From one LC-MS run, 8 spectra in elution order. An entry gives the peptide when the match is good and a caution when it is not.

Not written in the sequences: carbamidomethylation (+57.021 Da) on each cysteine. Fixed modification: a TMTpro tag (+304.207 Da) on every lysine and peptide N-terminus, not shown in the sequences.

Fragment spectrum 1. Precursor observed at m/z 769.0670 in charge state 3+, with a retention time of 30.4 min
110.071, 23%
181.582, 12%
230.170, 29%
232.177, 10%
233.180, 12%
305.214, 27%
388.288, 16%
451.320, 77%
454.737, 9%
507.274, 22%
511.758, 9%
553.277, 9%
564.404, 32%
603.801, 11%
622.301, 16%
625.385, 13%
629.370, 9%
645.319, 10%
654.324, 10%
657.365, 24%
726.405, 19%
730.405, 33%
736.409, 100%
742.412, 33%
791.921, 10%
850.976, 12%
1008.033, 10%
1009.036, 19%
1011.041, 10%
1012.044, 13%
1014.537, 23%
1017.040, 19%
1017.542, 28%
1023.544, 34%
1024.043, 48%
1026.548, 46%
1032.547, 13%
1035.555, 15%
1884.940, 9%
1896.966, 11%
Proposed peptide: SDDRESKSS[Phospho]SSK (confidence 50%); alternatively SDDRES[Phospho]KSSSSK (confidence 25%); alternatively SDDRESKS[Phospho]SSSK (confidence 20%)
Localization is not certain.
Observed mass: 2304.179 Da
Identified fragments, taking the likeliest candidate:
* 305.214 = cleaved tag
* 451.320 = y1
* 507.274 = b2
* 622.301 = b3
* 625.385 = y3
* 736.409 = precursor-H3PO4 3+
* 791.921 = b9-H3PO4 2+
* 850.976 = y10-H3PO4 2+

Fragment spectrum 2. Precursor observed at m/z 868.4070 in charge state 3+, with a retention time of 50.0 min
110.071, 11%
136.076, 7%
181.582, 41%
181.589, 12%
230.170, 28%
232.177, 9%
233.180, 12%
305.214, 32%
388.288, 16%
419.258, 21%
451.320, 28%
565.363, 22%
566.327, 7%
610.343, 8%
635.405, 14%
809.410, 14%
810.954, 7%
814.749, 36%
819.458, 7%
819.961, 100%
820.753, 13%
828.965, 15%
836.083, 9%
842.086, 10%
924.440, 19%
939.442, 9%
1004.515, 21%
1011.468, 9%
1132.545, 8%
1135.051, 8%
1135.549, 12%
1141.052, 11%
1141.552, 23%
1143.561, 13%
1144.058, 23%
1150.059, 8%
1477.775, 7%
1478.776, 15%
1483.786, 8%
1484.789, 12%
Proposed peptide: NFQDDSIM[Oxidation]SNRQS[Phospho]DNK (confidence 50%); alternatively NFQDDSIM[Oxidation]S[Phospho]NRQSDNK (confidence 35%)
Localization is not certain.
Observed mass: 2602.199 Da
Identified fragments, taking the likeliest candidate:
* 305.214 = cleaved tag
* 419.258 = b1
* 451.320 = y1
* 565.363 = y2
* 566.327 = b2
* 809.410 = b4
* 924.440 = b5
* 1011.468 = b6

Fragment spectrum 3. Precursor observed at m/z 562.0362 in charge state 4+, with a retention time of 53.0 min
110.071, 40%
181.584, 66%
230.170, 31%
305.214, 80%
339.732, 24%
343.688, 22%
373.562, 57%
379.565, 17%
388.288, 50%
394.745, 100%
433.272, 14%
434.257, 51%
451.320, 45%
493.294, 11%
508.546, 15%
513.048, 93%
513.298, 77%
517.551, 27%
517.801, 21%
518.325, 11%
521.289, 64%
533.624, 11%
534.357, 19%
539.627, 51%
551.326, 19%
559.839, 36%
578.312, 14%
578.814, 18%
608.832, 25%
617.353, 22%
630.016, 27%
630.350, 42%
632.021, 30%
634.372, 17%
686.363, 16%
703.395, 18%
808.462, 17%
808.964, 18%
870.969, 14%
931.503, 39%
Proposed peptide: ESIS[Phospho]LDGTGRS[Phospho]ARK (confidence 65%); alternatively ESIS[Phospho]LDGT[Phospho]GRSARK (confidence 30%)
Localization is not certain.
Observed mass: 2244.116 Da
Identified fragments, taking the likeliest candidate:
* 305.214 = cleaved tag
* 339.732 = y3 2+
* 434.257 = b1
* 451.320 = y1
* 493.294 = a2
* 521.289 = b2
* 559.839 = y8-H3PO4 2+
* 608.832 = y8 2+
* 617.353 = y9-H3PO4 2+
* 634.372 = b3
* 703.395 = b4-H3PO4
* 931.503 = b6-H3PO4

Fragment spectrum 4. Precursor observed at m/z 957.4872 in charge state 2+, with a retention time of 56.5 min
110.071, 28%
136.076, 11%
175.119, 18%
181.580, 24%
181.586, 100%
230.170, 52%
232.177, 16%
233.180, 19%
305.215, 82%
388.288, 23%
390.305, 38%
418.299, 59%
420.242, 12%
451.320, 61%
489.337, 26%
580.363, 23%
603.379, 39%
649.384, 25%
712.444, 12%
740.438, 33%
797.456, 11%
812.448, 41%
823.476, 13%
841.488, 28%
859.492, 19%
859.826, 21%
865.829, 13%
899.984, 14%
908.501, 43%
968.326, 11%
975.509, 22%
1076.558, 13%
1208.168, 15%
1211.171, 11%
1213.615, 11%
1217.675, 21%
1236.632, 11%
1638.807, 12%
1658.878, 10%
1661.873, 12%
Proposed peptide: IANHTYYS[Phospho]EK (confidence 99%)
Backbone bonds with an ion: 7 of 9
Observed mass: 1912.960 Da
Identified fragments:
* 110.071 = Imm-H
* 136.076 = Imm-Y
* 305.215 = cleaved tag
* 390.305 = a1
* 418.299 = b1
* 451.320 = y1
* 489.337 = b2
* 580.363 = y2
* 603.379 = b3
* 649.384 = y3-H3PO4
* 712.444 = a4
* 740.438 = b4
* 812.448 = y4-H3PO4
* 823.476 = b5-H2O
* 841.488 = b5
* 908.501 = precursor-H3PO4 2+
* 975.509 = y5-H3PO4
* 1076.558 = y6-H3PO4
* 1213.615 = y7-H3PO4
* 1236.632 = b8-H3PO4

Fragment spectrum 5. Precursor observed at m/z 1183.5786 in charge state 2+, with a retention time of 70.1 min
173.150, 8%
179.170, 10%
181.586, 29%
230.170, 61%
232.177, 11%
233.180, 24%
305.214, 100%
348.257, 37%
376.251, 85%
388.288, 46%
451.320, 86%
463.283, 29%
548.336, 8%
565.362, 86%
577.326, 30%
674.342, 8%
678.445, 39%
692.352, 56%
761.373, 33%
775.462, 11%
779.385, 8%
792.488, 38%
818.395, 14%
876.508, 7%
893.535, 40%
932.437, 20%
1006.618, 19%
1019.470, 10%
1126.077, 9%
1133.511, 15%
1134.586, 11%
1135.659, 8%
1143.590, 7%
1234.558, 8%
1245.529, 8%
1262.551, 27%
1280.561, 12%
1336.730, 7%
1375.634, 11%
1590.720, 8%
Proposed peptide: ASNDS[Phospho]GNSNELTNLNK (confidence 85%); alternatively ASNDSGNS[Phospho]NELTNLNK (confidence 15%)
Localization is not certain.
Backbone bonds with an ion: 12 of 15
Observed mass: 2365.143 Da
Identified fragments, taking the likeliest candidate:
* 305.214 = cleaved tag
* 348.257 = a1
* 376.251 = b1
* 451.320 = y1
* 463.283 = b2
* 548.336 = y2-NH3
* 565.362 = y2
* 577.326 = b3
* 674.342 = b4-H2O
* 678.445 = y3
* 692.352 = b4
* 761.373 = b5-H3PO4
* 775.462 = y4-NH3
* 792.488 = y4
* 818.395 = b6-H3PO4
* 876.508 = y5-NH3
* 893.535 = y5
* 932.437 = b7-H3PO4
* 1006.618 = y6
* 1019.470 = b8-H3PO4
* 1133.511 = b9-H3PO4
* 1134.586 = precursor-H3PO4 2+
* 1135.659 = y7
* 1262.551 = b10-H3PO4
* 1336.730 = y9
* 1375.634 = b11-H3PO4
* 1590.720 = b13-H3PO4

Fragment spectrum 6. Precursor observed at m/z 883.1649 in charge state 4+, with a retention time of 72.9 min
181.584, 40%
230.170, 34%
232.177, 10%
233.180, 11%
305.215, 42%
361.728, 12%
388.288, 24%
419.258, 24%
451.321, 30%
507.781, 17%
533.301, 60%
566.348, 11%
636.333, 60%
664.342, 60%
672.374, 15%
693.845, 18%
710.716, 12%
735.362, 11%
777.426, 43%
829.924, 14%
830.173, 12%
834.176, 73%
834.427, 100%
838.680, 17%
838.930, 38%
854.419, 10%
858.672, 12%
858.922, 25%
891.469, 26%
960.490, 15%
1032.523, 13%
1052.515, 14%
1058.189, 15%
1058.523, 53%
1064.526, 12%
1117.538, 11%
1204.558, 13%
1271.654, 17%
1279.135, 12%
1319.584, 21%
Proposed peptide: NNMINS[Phospho]EDDIKT[Phospho]DQEYERDK (confidence 99%)
Backbone bonds with an ion: 11 of 19
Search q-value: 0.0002
Observed mass: 3528.630 Da
Identified fragments:
* 305.215 = cleaved tag
* 361.728 = y3 2+
* 419.258 = b1
* 451.321 = y1
* 507.781 = y5 2+
* 533.301 = b2
* 566.348 = y2
* 636.333 = y7 2+
* 664.342 = b3
* 693.845 = y8 2+
* 735.362 = y9-H3PO4 2+
* 777.426 = b4
* 858.672 = precursor-H3PO4 4+
* 858.922 = precursor-H3PO4 4+ 13C
* 891.469 = b5
* 960.490 = b6-H3PO4
* 1204.558 = b8-H3PO4
* 1271.654 = y7
* 1319.584 = b9-H3PO4

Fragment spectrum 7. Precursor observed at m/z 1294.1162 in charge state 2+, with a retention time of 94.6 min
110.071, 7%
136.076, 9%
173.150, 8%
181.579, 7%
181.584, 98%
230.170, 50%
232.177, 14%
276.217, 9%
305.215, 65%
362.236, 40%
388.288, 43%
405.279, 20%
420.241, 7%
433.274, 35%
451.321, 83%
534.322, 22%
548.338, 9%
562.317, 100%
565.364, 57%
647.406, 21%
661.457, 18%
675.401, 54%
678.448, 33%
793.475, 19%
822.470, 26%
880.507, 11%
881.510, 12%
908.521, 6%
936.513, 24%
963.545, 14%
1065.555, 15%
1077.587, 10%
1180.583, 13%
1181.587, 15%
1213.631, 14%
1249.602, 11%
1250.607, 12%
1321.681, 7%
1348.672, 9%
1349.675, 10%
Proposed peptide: GAELFNEDS[Phospho]VNM[Oxidation]SDINK (confidence 95%)
Backbone bonds with an ion: 13 of 16
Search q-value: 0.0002
Observed mass: 2586.218 Da
Identified fragments:
* 305.215 = cleaved tag
* 362.236 = b1
* 405.279 = a2
* 433.274 = b2
* 451.321 = y1
* 534.322 = a3
* 548.338 = y2-NH3
* 562.317 = b3
* 565.364 = y2
* 647.406 = a4
* 675.401 = b4
* 678.448 = y3
* 793.475 = y4
* 822.470 = b5
* 880.507 = y5
* 881.510 = y5 13C
* 908.521 = a6
* 936.513 = b6
* 963.545 = y6-CH4SO
* 1065.555 = b7
* 1077.587 = y7-CH4SO
* 1180.583 = b8
* 1181.587 = b8 13C
* 1249.602 = b9-H3PO4
* 1250.607 = b9-H3PO4 13C
* 1348.672 = b10-H3PO4
* 1349.675 = b10-H3PO4 13C

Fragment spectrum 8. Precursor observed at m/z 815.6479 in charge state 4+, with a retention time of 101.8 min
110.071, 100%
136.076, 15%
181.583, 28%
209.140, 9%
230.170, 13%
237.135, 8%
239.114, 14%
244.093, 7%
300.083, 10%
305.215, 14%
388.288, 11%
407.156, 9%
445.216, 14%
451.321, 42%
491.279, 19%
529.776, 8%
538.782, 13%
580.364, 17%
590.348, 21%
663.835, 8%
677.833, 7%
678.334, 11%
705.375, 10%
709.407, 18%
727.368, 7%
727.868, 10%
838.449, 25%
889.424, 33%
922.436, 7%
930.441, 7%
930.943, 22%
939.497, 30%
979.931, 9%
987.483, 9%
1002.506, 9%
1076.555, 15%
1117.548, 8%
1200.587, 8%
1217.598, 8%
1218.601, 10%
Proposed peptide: GEVDS[Phospho]DINTHVYNEIIHTEEEK (confidence 99%)
Backbone bonds with an ion: 9 of 21
Observed mass: 3258.562 Da
Identified fragments:
* 110.071 = Imm-H
* 136.076 = Imm-Y
* 209.140 = internal-HV-CO
* 237.135 = internal-HV
* 239.114 = internal-TH
* 244.093 = internal-NE
* 305.215 = cleaved tag
* 407.156 = internal-YNE
* 451.321 = y1
* 491.279 = b2
* 529.776 = y6-H2O 2+
* 538.782 = y6 2+
* 580.364 = y2
* 590.348 = b3
* 677.833 = b10-H3PO4 2+
* 678.334 = b10-H3PO4 2+ 13C
* 705.375 = b4
* 709.407 = y3
* 727.368 = b11-H3PO4 2+
* 727.868 = b11-H3PO4 2+ 13C
* 838.449 = y4
* 889.424 = b6-H3PO4
* 930.441 = b14-H3PO4 2+
* 939.497 = y5
* 1002.506 = b7-H3PO4
* 1076.555 = y6
* 1217.598 = b9-H3PO4
* 1218.601 = b9-H3PO4 13C

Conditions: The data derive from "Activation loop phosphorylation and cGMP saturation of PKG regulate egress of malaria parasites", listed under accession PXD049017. This one is from Plasmodium falciparum 3D7. Conditions of this sample: strain: 3D7; material: schizonts; treatment: compound 2 for 2 h then washout for 15 min; extract: phosphopeptides (SMOAC TiO2 and Fe-NTA), high pH reversed-phase fraction; tmt mix: PKG-GFP control, pkg T695A and pkg T695E lines (rapamycin treated), 3 biological x 2 technical replicates; fraction: 4. The proteins were cleaved with trypsin. The fragmentation method was HCD, and the measurements were made on Orbitrap Eclipse.